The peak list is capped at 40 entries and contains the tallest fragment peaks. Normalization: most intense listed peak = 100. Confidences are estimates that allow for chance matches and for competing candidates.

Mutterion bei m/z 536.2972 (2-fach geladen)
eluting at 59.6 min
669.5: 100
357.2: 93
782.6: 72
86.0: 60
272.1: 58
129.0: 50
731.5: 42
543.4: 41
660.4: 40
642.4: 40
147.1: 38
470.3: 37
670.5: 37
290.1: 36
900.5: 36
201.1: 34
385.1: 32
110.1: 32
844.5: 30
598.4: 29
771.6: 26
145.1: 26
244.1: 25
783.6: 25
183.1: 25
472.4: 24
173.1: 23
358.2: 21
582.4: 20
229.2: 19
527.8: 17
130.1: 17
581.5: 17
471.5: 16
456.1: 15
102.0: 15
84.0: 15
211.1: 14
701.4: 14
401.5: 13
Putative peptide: EC[Carbamidomethyl]IAQLPLK
Conf.: almost certain
Competing matches: none
Molecular formula: C47H82N12O14S
Calculated mass: 1070.5794 Da
Precursor mass error: +0.4 ppm
Bonds covered: 6 of 8
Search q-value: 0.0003
Measured neutral mass: 1070.580 Da
Peaks accounted for:
| m/z | ion |
|---|---|
| 147.1 | y1 |
| 357.2 | y3 |
| 470.3 | y4 |
| 598.4 | y5 |
| 669.5 | y6 |
| 782.6 | y7 |
| 290.1 | b2 |
| 129.0 | y1-H2O |
| 272.1 | b2-H2O |
| 385.1 | b3-H2O |
| 456.1 | b4-H2O |
| 102.0 | a1 |
| 86.0 | Imm-L/I |
| 358.2 | y3 M+1 |
| 471.5 | y4 M+1 |
| 670.5 | y6 M+1 |
| 783.6 | y7 M+1 |

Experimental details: The sample originates from Homo sapiens. Digest: trypsin. Instrument used: Orbitrap Eclipse. Fragmentation used: HCD. Fragment tolerance: 0.5 m/z.